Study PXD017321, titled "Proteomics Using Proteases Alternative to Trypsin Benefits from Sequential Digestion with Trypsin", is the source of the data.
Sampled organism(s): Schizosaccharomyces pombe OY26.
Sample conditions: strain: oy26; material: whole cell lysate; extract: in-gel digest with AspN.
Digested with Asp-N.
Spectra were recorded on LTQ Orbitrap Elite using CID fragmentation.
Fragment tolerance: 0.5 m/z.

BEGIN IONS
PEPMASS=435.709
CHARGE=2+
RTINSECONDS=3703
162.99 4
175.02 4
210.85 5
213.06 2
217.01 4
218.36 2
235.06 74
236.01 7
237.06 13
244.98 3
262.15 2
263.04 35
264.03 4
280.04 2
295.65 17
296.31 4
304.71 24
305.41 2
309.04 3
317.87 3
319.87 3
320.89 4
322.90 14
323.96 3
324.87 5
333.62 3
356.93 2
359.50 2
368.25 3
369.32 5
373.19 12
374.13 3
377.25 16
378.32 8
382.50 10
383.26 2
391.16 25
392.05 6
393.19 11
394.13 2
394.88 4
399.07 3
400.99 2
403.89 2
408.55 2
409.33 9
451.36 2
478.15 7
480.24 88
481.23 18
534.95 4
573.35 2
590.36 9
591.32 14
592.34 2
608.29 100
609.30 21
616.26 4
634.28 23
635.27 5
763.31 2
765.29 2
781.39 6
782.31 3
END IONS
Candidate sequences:
1. DFQSRFA, very high, 99%
PTMs: none; Formula: C39H55N11O12; Calculated mass: 869.4032 Da; Intensity explained: 76%; Bonds covered: 5 of 6; Order not shown by the fragments: D1-F2
Peak annotations: 237.06 (y2+ +FA); 393.19 (y3+ +R); 480.24 (y4+ +S); 608.29 (y5+ +Q); 304.71 (y5++); 263.04 (b2+ +DF); 391.16 (b3+ +Q); 478.15 (b4+ +S); 634.28 (b5+ +R); 781.39 (b6+ +F); 590.36 (y5-H2O+); 591.32 (y5-NH3+); 295.65 (y5-H2O++); 244.98 (b2-H2O+); 373.19 (b3-H2O+); 616.26 (b5-H2O+); 763.31 (b6-H2O+); 235.06 (a2+); 392.05 (b3+ iso1); 394.13 (y3+ iso1); 481.23 (y4+ iso1); 592.34 (y5-NH3+ iso1); 609.30 (y5+ iso1); 635.27 (b5+ iso1); 782.31 (b6+ iso1)